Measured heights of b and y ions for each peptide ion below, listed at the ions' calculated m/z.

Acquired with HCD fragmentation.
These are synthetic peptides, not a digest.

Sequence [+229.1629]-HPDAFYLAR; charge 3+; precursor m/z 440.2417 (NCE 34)
175.119  21.00 <y1>, 184.118  7.00 <b1++>, 232.645  2.00 <b2++>, 246.156  12.00 <y2>, 290.158  100.00 <b3++>, 325.677  26.00 <b4++>, 359.240  31.01 <y3>, 367.229  83.98 <b1>, 399.211  3.00 <b5++>, 476.748  2.00 <y8++>,
522.303  42.99 <y4>, 579.309  12.00 <b3>, 650.346  11.00 <b4>, 669.372  18.01 <y5>, 740.409  18.99 <y6>, 797.414  4.00 <b5>, 855.436  13.00 <y7>, 952.489  1.00 <y8>

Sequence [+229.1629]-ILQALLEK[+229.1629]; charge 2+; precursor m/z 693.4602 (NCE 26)
343.254  100.00 <b1>, 376.276  93.02 <y1>, 456.338  66.02 <b2>, 505.318  41.99 <y2>, 584.397  50.98 <b3>, 618.402  64.99 <y3>, 655.434  47.00 <b4>, 731.486  54.98 <y4>, 768.518  43.99 <b5>, 802.524  64.99 <y5>,
881.602  48.00 <b6>, 930.582  56.98 <y6>, 1010.645  52.00 <b7>, 1043.666  89.99 <y7>

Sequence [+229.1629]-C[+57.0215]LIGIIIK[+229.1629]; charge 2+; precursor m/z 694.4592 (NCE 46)
376.276  36.01 <y1>, 390.201  100.00 <b1>, 489.360  23.00 <y2>, 503.285  50.00 <b2>, 602.444  13.00 <y3>, 616.369  22.00 <b3>, 673.390  58.98 <b4>, 715.528  2.00 <y4>, 772.549  8.00 <y5>, 786.474  20.00 <b5>,
885.633  3.00 <y6>, 899.559  5.00 <b6>, 1012.643  1.00 <b7>

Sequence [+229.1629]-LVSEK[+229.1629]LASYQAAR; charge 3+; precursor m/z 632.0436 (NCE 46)
175.119  100.00 <y1>, 246.156  9.00 <y2>, 317.193  13.00 <y3>, 343.254  75.98 <b1>, 442.323  35.01 <b2>, 445.252  9.00 <y4>, 508.331  45.00 <b5++>, 529.355  18.01 <b3>, 564.873  31.01 <b6++>, 600.392  32.01 <b7++>,
608.315  9.00 <y5>, 618.867  5.00 <y9++>, 643.908  26.00 <b8++>, 658.397  23.00 <b4>, 683.388  3.00 <y10++>, 695.347  17.00 <y6>, 725.440  6.00 <b9++>, 726.904  5.00 <y11++>, 766.384  22.00 <y7>, 776.438  7.00 <y12++>,
789.469  6.00 <b10++>, 860.506  6.00 <b12++>, 879.468  15.00 <y8>

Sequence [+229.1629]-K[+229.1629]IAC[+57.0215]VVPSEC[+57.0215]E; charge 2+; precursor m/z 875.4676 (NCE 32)
148.060  4.00 <y1>, 308.091  36.01 <y2>, 437.134  5.00 <y3>, 515.828  87.99 <b5++>, 524.166  4.00 <y4>, 565.362  100.00 <b6++>, 587.428  13.00 <b1>, 613.888  2.00 <b7++>, 621.218  62.99 <y5>, 657.404  7.00 <b8++>,
700.512  7.00 <b2>, 720.287  5.00 <y6>, 721.926  7.00 <b9++>, 771.549  7.00 <b3>, 801.941  2.00 <b10++>, 931.580  16.00 <b4>, 1030.648  34.01 <b5>, 1129.717  42.99 <b6>, 1313.802  1.00 <b8>, 1442.844  2.00 <b9>

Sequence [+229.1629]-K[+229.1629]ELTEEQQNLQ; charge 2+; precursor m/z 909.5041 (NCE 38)
147.076  60.01 <y1>, 260.160  31.01 <y2>, 374.203  3.00 <y3>, 502.262  1.00 <y4>, 530.326  54.00 <b5++>, 587.428  26.00 <b1>, 594.847  77.00 <b6++>, 658.877  100.00 <b7++>, 716.471  27.00 <b2>, 722.906  75.98 <b8++>,
779.927  52.98 <b9++>, 829.555  16.00 <b3>, 836.470  6.00 <b10++>, 930.602  12.00 <b4>, 1059.645  18.99 <b5>, 1188.688  23.00 <b6>, 1316.746  14.00 <b7>, 1444.805  3.00 <b8>, 1558.848  2.00 <b9>

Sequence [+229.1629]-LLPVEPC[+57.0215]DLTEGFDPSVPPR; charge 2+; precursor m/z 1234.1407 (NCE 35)
175.119  3.00 <y1>, 343.254  37.01 <b1>, 369.224  13.00 <y3>, 456.338  38.99 <b2>, 468.293  1.00 <y4>, 553.391  2.00 <b3>, 652.378  100.00 <y6>, 781.502  16.00 <b5>, 971.495  4.00 <y9>, 1100.537  1.00 <y10>,
1153.612  5.00 <b8>, 1201.585  2.00 <y11>, 1266.697  1.00 <b9>, 1314.669  7.00 <y12>, 1367.744  1.00 <b10>, 1429.696  1.00 <y13>, 1496.787  2.00 <b11>, 1686.779  11.00 <y15>, 1815.904  8.00 <b14>

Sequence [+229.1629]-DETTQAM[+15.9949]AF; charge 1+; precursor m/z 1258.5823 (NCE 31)
345.197  21.00 <b1>, 474.240  26.00 <b2>, 575.287  31.01 <b3>, 676.335  37.99 <b4>, 804.394  95.02 <b5>, 875.431  100.00 <b6>, 1022.466  23.00 <b7>, 1093.503  10.00 <b8>